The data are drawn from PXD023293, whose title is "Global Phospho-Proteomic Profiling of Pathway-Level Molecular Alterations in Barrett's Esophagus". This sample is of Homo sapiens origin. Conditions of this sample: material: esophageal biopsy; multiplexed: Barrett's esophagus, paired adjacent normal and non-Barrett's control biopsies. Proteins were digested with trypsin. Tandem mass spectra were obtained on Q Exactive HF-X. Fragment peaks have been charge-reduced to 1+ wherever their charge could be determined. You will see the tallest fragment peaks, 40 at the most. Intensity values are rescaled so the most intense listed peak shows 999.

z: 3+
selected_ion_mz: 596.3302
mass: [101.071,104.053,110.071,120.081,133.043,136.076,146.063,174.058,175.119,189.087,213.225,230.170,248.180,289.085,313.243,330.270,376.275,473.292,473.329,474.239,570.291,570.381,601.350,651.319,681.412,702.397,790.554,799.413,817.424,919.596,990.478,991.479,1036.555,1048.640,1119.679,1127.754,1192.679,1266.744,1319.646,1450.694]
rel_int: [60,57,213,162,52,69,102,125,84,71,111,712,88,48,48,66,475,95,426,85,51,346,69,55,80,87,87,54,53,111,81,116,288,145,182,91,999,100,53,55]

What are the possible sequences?
[Acetyl]-MDTQK[TMT6plex]DVQPPK[TMT6plex]
Conf.: 99%

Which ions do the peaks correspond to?
imm. Q = 101.071, imm. M = 104.053, a1 = 146.063, b1 = 174.058, intact tag = 230.170, b2 = 289.085, y1 = 376.275, y2 = 473.329, y3 = 570.381, internal QK[TMT6plex]D = 601.350, y4-17 = 681.412, internal DTQK[TMT6plex] = 702.397, b6 = 990.478

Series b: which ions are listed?
b1, b2 and b6.

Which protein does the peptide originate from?
DNA-directed RNA polymerases I, II, and III subunit RPABC4 (POLR2K, P53803), residues 1 to 11.

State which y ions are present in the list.
y1, y2 and y3.